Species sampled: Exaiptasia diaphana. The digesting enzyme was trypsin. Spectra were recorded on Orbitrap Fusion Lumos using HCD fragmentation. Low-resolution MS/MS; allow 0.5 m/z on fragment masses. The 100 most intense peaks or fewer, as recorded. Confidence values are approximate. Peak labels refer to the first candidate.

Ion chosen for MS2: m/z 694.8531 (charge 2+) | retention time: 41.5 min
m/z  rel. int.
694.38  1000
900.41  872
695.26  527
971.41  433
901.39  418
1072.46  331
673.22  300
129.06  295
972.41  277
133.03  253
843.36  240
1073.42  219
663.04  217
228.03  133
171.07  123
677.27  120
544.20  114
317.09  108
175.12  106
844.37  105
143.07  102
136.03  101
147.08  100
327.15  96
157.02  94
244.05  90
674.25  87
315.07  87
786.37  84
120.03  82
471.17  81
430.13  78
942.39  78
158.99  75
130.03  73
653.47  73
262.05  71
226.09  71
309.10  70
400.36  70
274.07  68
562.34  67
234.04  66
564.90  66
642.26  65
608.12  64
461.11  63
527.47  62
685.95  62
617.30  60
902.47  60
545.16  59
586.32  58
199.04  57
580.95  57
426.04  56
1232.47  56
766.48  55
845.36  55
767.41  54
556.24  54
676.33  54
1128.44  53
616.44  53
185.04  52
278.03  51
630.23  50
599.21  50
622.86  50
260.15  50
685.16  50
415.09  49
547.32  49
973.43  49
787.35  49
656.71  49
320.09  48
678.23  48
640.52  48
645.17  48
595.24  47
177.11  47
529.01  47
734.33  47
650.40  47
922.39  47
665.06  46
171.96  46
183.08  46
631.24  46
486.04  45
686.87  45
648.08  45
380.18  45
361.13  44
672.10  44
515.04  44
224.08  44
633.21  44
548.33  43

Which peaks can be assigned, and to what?
129.06 = a2; 157.02 = b2; 175.12 = y1; 274.07 = y2; 317.09 = b3; 430.13 = y4; 461.11 = a5; 471.17 = b5-18; 544.20 = y5; 673.22 = y6; 674.25 = y6 13C; 786.37 = y7; 787.35 = y7 13C; 843.36 = y8; 844.37 = y8 13C; 900.41 = y9; 901.39 = y9 13C; 942.39 = b10-17; 971.41 = y10; 972.41 = y10 13C; 1072.46 = y11; 1073.42 = y11 13C; 1232.47 = y12

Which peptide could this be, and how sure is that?
* GVC(+57.02)TAGGIENGVVR (very high, 99%)

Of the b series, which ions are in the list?
b2 and b3.

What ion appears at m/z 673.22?
What appears at m/z 673.22 is y6, namely the last 6 residues (ENGVVR), charge 1+.

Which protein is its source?
tRNA-binding domain-containing protein (A0A913XPS2), residues 297 to 310.